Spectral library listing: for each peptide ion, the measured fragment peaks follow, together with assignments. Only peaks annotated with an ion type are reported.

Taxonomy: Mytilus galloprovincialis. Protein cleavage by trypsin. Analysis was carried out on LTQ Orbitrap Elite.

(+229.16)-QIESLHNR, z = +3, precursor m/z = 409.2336
102.055 17 E immonium
110.071 60 H immonium
175.119 29 y1
230.170 38 whole tag
272.136 15 y2-17
289.162 30 y2
330.234 33 a1
358.229 100 b1
426.222 35 y3
471.312 32 b2
600.353 26 b3
626.338 18 y5
659.397 8 a4
687.384 15 b4
Assignment confidence: almost certain, 99%

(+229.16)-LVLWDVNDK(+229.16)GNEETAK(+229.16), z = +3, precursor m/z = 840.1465
159.092 6 W immonium
230.170 100 whole tag
315.259 27 a1
343.254 44 b1
376.275 18 y1
414.327 7 a2
415.197 3 internal LWD
442.323 40 b2
447.314 6 y2
527.409 2 a3
548.361 10 y3
555.407 25 b3
677.401 6 y4
741.483 4 b4
806.443 6 y5
856.514 33 b5
977.514 11 y7
1184.651 8 b8
Assignment confidence: almost certain, 99%

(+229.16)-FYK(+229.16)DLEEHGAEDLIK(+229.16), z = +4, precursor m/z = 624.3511
102.055 9 E immonium
110.071 100 H immonium
120.081 11 F immonium
136.076 6 Y immonium
230.170 47 whole tag
316.114 3 internal AED
324.130 2 internal EHG
349.243 2 a1
358.158 2 internal DLE
373.135 2 internal GAED
376.275 69 y1
377.240 6 b1
489.360 39 y2
602.443 18 y3
717.472 17 y4
828.495 2 y5-18
846.514 12 y5
917.542 3 y6
974.575 14 y7
1012.579 21 b4
1125.661 6 b5
1254.713 29 b6
1355.766 14 a7
1383.753 48 b7
Assignment confidence: almost certain, 99%